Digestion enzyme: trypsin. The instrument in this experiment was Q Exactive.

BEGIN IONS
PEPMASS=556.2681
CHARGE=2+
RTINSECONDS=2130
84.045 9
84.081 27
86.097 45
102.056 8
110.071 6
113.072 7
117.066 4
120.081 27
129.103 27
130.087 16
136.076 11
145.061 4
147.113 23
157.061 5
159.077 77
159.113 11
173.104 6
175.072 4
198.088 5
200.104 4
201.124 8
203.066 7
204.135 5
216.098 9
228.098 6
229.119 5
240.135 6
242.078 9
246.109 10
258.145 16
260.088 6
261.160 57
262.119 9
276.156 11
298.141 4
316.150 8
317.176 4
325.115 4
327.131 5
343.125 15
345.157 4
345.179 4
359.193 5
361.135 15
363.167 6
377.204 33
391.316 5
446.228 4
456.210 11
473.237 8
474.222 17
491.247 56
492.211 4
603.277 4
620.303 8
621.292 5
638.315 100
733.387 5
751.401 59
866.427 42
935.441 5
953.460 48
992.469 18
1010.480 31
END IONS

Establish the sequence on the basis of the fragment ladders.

The precursor sits at m/z 556.2681 with charge 2+, so the neutral mass is 1110.522 Da.

y ions in order from the C-terminus, measured from water plus a proton (19.018):
y1 147.113: +128.095 = K
y2 276.156: +129.043 = E
y3 377.204: +101.048 = T
y4 491.247: +114.043 = N
y5 638.315: +147.068 = F
y6 751.401: +113.086 = L/I
y7 866.427: +115.026 = D
y8 953.460: +87.033 = S
y9 1010.480: +57.020 = G
Last y ion to MH+: 101.05 = T

b series | from N-terminus | start H+ (1.007):
b2 159.077: +158.070 = a gap consistent with A + S, or G + T
b3 246.109: +87.032 = S
b4 361.135: +115.026 = D
b5 474.222: +113.087 = L/I
b6 621.292: +147.070 = F

The match is the peptide TGSDLFNTEK. Its calculated mass is 1110.519 Da. The ladders do not distinguish L from I.

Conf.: 99%
Assigned peaks:
147.11 → y1
276.16 → y2
377.20 → y3
491.25 → y4
638.32 → y5
751.40 → y6
866.43 → y7
953.46 → y8
1010.48 → y9
159.08 → b2
246.11 → b3
361.14 → b4
474.22 → b5
621.29 → b6
129.10 → y1-18
130.09 → y1-17
258.15 → y2-18
359.19 → y3-18
473.24 → y4-18
620.30 → y5-18
733.39 → y6-18
935.44 → y8-18
992.47 → y9-18
228.10 → b3-18
343.13 → b4-18
456.21 → b5-18
603.28 → b6-18
446.23 → a5
117.07 → int. GS-28
145.06 → int. GS
175.07 → int. SD-28
198.09 → int. NT-18
201.12 → int. DL-28
203.07 → int. SD
216.10 → int. NT
229.12 → int. DL
242.08 → int. GSD-18
260.09 → int. GSD
261.16 → int. LF
262.12 → int. FN
298.14 → int. SDL-18
316.15 → int. SDL
345.16 → int. FNT-18
363.17 → int. FNT
492.21 → int. FNTE
84.05 → Imm-E-18
84.08 → Imm-K-17
86.10 → Imm-L/I
102.06 → Imm-E
120.08 → Imm-F